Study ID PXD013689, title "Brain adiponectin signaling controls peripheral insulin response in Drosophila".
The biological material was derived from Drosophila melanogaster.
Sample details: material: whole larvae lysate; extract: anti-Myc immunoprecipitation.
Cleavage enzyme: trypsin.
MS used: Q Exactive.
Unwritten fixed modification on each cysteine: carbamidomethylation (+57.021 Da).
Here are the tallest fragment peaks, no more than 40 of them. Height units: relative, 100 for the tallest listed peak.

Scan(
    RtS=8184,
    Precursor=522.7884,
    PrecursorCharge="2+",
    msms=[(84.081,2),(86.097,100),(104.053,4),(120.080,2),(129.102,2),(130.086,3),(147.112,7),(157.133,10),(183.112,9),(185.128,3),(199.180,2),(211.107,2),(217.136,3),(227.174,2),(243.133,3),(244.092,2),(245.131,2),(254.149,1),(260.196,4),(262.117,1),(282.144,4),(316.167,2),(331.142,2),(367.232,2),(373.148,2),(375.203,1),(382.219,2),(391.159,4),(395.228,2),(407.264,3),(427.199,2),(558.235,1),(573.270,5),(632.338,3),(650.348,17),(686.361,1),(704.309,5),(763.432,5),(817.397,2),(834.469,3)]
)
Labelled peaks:
147.112 → y1 +K
260.196 → y2 +L
407.264 → y3 +F
650.348 → y5 +EN
763.432 → y6 +L
382.219 → y6^2
834.469 → y7 +A
211.107 → b2 +[-17.0265]-QV
282.144 → b3 +A
395.228 → b4 +L
129.102 → y1-H2O
130.086 → y1-NH3
632.338 → y5-H2O
183.112 → a2
254.149 → a3
367.232 → a4
157.133 → AL-CO internal
185.128 → AL internal
243.133 → LE internal
244.092 → EN internal
262.117 → NF internal
373.148 → ENF-H2O internal
375.203 → NFL internal
391.159 → ENF internal
84.081 → immonium K-NH3
86.097 → immonium L/I
120.080 → immonium F
Candidate peptides: {"[-17.0265]-QVALENFLK": "very high"}
Modified residues: cyclisation to pyroglutamate on the N-terminus
Chemical formula: C49H77N11O14
Monoisotopic mass: 1043.5651 Da
Precursor error: -2.8 ppm
Observed mass: 1043.562 Da
Order not shown by the fragments: Q1-V2, E5-N6